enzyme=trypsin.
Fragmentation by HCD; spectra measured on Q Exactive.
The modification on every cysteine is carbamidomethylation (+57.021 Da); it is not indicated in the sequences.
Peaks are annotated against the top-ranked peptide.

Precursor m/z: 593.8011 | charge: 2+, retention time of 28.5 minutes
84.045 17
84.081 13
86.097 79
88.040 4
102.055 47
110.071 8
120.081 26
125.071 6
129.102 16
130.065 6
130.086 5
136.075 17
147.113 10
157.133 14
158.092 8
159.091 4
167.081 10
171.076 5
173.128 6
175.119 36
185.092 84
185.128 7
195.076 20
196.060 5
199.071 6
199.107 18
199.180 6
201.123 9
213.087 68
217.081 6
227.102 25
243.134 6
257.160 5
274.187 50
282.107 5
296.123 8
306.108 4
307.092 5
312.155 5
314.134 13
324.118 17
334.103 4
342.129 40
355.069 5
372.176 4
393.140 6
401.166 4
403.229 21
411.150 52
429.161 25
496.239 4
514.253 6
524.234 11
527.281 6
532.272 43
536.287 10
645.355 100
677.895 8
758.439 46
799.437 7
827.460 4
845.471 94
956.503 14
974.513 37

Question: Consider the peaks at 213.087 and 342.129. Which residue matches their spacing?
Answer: Gap: 129.042 | Match: glutamate (E) | Residue mass: 129.043

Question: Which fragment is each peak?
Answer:
y(1) 175.119
y(2) 274.187
y(3) 403.229
y(4) 532.272
y(5) 645.355
y(6) 758.439
y(7) 845.471
y(8) 974.513
y(9)²⁺ 536.287
b(2) 213.087
b(3) 342.129
b(4) 429.161
y(1)-NH3 158.092
y(2)-NH3 257.160
y(7)-H2O 827.460
y(8)-H2O 956.503
y(9)-H2O²⁺ 527.281
b(2)-H2O 195.076
b(3)-H2O 324.118
b(4)-H2O 411.150
b(5)-H2O 524.234
a(1) 88.040
a(2) 185.092
a(3) 314.134
a(4) 401.166
int. SI-CO 173.128
int. ES-H2O 199.071
int. PE-CO 199.107
int. SI 201.123
int. ES 217.081
int. PE 227.102
int. LE 243.134
int. LEE 372.176
immonium E-H2O 84.045
immonium L/I 86.097
immonium E 102.055

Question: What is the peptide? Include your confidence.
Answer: DPESILEEVR (confidence 99%)

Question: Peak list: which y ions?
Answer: y1, y2, y3, y4, y5, y6, y7, y8 and y9.

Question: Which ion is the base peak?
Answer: Assignment for m/z 645.355: y(5), i.e. the last 5 residues (LEEVR), charge 1+.

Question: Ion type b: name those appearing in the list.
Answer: b2, b3 and b4.